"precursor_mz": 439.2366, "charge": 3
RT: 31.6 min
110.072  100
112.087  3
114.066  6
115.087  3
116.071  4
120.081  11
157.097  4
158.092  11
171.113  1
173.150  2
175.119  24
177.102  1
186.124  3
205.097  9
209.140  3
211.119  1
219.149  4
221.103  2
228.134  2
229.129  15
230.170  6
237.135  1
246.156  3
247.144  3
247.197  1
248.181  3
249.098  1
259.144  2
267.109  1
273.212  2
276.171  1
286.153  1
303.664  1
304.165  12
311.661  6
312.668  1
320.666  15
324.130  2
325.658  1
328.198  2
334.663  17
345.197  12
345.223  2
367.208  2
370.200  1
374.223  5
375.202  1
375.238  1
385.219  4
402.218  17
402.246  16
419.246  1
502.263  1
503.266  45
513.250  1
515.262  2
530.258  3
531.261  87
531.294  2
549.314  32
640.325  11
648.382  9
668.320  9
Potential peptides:
* (+229.16)-DGEHVFGVAR (very strong, 99%)
PTMs: a TMT 6/10/11-plex tag on the N-terminus
Elemental formula: C55[13C]4H91N16[15N]O17
Bonds covered: 9 of 9
Observed mass: 1314.688 Da
Order not fixed by the main ion series: none
Annotation:
- 175.119: y1
- 246.156: y2
- 345.223: y3
- 402.246: y4
- 549.314: y5
- 648.382: y6
- 345.197: b1
- 402.218: b2
- 531.261: b3
- 668.320: b4
- 334.663: b4++
- 158.092: y1-NH3
- 229.129: y2-NH3
- 328.198: y3-NH3
- 385.219: y4-NH3
- 513.250: b3-H2O
- 325.658: b4-H2O++
- 374.223: a2
- 503.266: a3
- 640.325: a4
- 157.097: internal-GV
- 171.113: internal-VA
- 177.102: internal-FG-CO
- 205.097: internal-FG
- 209.140: internal-HV-CO
- 219.149: internal-VF-CO
- 228.134: internal-GVA
- 237.135: internal-HV
- 247.144: internal-VF
- 249.098: internal-EH-H2O
- 267.109: internal-EH
- 304.165: internal-VFG
- 324.130: internal-GEH
- 375.202: internal-FGVA
- 110.072: immonium H
- 112.087: immonium R-NH3
- 120.081: immonium F
- 230.170: whole tag

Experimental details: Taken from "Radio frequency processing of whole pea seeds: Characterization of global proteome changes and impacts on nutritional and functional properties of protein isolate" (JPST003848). The sample was obtained from Lathyrus oleraceus subsp. oleraceus. Experimental condition: material: seed protein isolate. Digestion enzyme: trypsin. Tandem mass spectra were obtained on Q Exactive by means of HCD fragmentation.